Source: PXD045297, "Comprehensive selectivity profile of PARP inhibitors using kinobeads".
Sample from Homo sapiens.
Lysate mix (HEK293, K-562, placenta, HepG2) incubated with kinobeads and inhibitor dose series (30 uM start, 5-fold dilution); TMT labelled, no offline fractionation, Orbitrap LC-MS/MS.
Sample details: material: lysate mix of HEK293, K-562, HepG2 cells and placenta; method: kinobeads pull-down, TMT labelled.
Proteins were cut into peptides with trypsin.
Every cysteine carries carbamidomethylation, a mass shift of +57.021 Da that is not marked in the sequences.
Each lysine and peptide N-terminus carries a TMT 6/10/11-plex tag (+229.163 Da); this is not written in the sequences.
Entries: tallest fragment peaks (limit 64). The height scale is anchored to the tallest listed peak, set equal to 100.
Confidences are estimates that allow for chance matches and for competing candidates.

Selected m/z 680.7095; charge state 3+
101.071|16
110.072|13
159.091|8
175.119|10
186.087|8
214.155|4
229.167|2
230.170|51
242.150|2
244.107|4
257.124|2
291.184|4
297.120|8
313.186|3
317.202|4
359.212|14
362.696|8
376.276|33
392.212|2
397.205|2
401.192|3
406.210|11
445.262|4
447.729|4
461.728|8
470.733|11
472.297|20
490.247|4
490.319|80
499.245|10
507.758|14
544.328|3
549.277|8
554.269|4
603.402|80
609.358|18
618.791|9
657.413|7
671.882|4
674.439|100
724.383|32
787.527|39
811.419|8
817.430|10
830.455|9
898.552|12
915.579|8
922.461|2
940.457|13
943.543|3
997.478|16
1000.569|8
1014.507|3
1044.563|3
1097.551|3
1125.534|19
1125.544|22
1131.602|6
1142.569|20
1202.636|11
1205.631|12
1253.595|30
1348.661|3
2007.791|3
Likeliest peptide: ELHDSEGQQLALNK
Chance of being right: 99%
Alternatives: none in contention
Modifications: only the fixed ones | Monoisotopic mass: 2039.1053 Da | Precursor mass error: +0.7 ppm | Backbone bonds with an ion: 13 of 13 | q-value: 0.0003 | Protein match: Serine/threonine-protein kinase MRCK alpha (CDC42BPA, Q5VT25) | Residues: 721-734 | Taxon: Homo sapiens | Precursor neutral mass: 2039.107 Da
Fragment ions: y1+ at 376.276, y2+ at 490.319, y3+ at 603.402, y4+ at 674.439, y5+ at 787.527, y6+ at 915.579, b1+ at 359.212, b2+ at 472.297, b3+ at 609.358, b4+ at 724.383, b4++ at 362.696, b5+ at 811.419, b5++ at 406.210, b6+ at 940.457, b6++ at 470.733, b7+ at 997.478, b7++ at 499.245, b8+ at 1125.534, b9+ at 1253.595, y4-NH3+ at 657.413, y6-NH3+ at 898.552, b5-H2O++ at 397.205, b6-H2O++ at 461.728, b8-H2O++ at 554.269, b9-NH3++ at 618.791, b10-H2O+ at 1348.661, int(GQ) at 186.087, int(QL-CO) at 214.155, int(QL) at 242.150, int(QQ) at 257.124, int(QLA) at 313.186, immonium Q at 101.071, immonium H at 110.072, whole tag at 230.170